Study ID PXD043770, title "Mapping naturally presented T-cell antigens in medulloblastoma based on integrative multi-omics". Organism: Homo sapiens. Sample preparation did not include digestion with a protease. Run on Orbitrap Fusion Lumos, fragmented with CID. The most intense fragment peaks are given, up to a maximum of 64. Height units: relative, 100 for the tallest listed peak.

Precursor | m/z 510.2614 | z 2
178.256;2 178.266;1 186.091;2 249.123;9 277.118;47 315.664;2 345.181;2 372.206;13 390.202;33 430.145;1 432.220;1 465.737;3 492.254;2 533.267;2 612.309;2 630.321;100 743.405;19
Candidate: FEIPTGREA (prob. 0.99)
Molecular formula: C45H70N12O15
Error: -0.1 ppm
From protein: ABI gene family member 3 (ABI3, Q9P2A4)
Position in protein: 10-18
Stretches of unproven order: F1-E2, G6-E8
Peaks accounted for: 630.321 y6, 277.118 b2, 390.202 b3, 743.405 y7, 372.206 y7++, 249.123 a2, 465.737 b8++, 315.664 y6++, 533.267 y5, 612.309 y6-H2O, 432.220 y4